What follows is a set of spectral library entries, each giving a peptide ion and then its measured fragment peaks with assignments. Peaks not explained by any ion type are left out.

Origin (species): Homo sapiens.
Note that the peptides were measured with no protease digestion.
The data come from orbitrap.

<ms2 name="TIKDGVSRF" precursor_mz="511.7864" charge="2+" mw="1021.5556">
<mass_to_charge>74.06 84.08 101.11 120.08 166.09 187.11 187.14 215.14 242.19 244.13 322.19 409.22 458.26 508.29 565.31 680.34 790.42 791.41 808.43 921.51 1022.57</mass_to_charge>
<intensity>3 32 2 8 2 2 89 11 1 3 1 4 3 3 43 67 1 11 100 2 21</intensity>
<ion>"a1" "imm K-NH3" "imm K" "imm F" "y1" "internal VS" "a2" "b2" "internal IK" "internal KD" "y2" "y3" "b4" "y4" "y5" "y6" "y7-H2O" "y7-NH3" "y7" "y8" "precursor"</ion>
</ms2>
Assignment confidence: 99%

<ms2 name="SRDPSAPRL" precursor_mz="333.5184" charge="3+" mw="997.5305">
<mass_to_charge>70.06 86.10 112.09 132.10 227.11 244.14 271.18 359.17 385.26 456.22 456.29 525.24 543.25 543.33</mass_to_charge>
<intensity>100 52 4 4 3 5 4 34 86 5 24 42 20 5</intensity>
<ion>"imm P" "imm L/I" "imm R-NH3" "y1" "b2-NH3" "b2" "y2-NH3" "b3" "y3" "b4" "y4" "b5-H2O" "b5" "y5"</ion>
</ms2>
Assignment confidence: 99%

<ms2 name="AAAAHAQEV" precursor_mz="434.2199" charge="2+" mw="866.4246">
<mass_to_charge>72.08 84.04 102.06 110.07 115.09 118.09 143.08 209.10 214.12 229.12 247.13 280.14 337.16 351.18 394.22 422.22 465.26 466.20 493.25 583.28 621.31 708.33 722.36 725.36 750.35 796.39</mass_to_charge>
<intensity>71 10 17 24 100 48 75 20 3 32 3 25 4 21 9 17 3 4 12 7 24 6 3 16 13 4</intensity>
<ion>"imm V" "imm E-H2O" "imm E" "imm H" "a2" "y1" "b2" "internal AH" "b3" "y2-H2O" "y2" "internal AAH" "internal HAQ" "internal AAAH" "a5" "b5" "a6" "internal HAQE" "b6" "y5" "b7" "y7-NH3" "a8" "y7" "b8" "y8"</ion>
</ms2>
Assignment confidence: 99%

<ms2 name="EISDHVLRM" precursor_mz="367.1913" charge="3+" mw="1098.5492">
<mass_to_charge>84.04 86.10 102.06 104.05 110.07 215.14 225.12 306.16 322.11 340.13 385.70 419.24 420.21 439.19 465.25 518.31 655.37 857.43 1099.55</mass_to_charge>
<intensity>44 100 9 6 57 14 8 10 17 28 8 47 8 9 10 71 75 52 22</intensity>
<ion>"imm E-H2O" "imm L/I" "a1" "imm M" "imm H" "a2" "b2-H2O" "y2" "internal SDH-H2O" "internal SDH" "y6²⁺" "y3" "y7-H2O²⁺" "internal SDHV" "internal DHVL" "y4" "y5" "y7" "precursor"</ion>
</ms2>
Assignment confidence: 99%